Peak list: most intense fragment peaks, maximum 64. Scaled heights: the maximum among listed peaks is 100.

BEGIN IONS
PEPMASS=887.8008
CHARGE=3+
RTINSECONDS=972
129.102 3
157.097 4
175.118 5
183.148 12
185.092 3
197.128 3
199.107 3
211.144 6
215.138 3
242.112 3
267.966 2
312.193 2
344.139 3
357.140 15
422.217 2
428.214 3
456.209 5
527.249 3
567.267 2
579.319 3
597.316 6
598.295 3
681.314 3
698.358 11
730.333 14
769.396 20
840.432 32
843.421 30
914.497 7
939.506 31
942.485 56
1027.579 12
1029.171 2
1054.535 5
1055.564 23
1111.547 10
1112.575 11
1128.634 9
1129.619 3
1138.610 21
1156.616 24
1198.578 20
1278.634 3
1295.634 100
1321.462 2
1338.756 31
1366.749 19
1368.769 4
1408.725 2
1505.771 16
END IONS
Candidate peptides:
  DSLREELVITPLPSGDVAATFQFR (very high, 99%)
PTMs: none; Monoisotopic mass: 2660.3810 Da; Share of listed intensity explained: 89%; Bonds covered: 16 of 23; Precursor neutral mass: 2660.381 Da; Order taken from the database: D1-E6, F21-F23
Fragment assignments: 157.10 int(PS-CO); 175.12 y(1); 183.15 int(PL-CO); 185.09 int(PS); 197.13 int(IT-H2O); 199.11 int(TP); 211.14 int(PL); 215.14 int(IT); 242.11 int(PSG); 312.19 int(ITP); 357.14 int(PSGD); 422.22 b(7)^2; 456.21 int(PSGDV); 597.32 y(4); 698.36 y(5); 730.33 b(6); 769.40 y(6); 840.43 y(7); 843.42 b(7); 939.51 y(8); 942.49 b(8); 1027.58 a(9); 1054.54 y(9); 1055.56 b(9); 1111.55 y(10); 1138.61 b(10)-H2O; 1156.62 b(10); 1198.58 y(11); 1295.63 y(12); 1338.76 a(12); 1366.75 b(12); 1408.73 y(13); 1505.77 y(14)

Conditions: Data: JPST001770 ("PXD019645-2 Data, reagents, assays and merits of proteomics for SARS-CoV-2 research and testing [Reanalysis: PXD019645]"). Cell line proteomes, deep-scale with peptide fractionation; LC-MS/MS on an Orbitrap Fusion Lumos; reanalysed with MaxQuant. The peptides come from proteins digested with trypsin. Recorded on Orbitrap Fusion Lumos.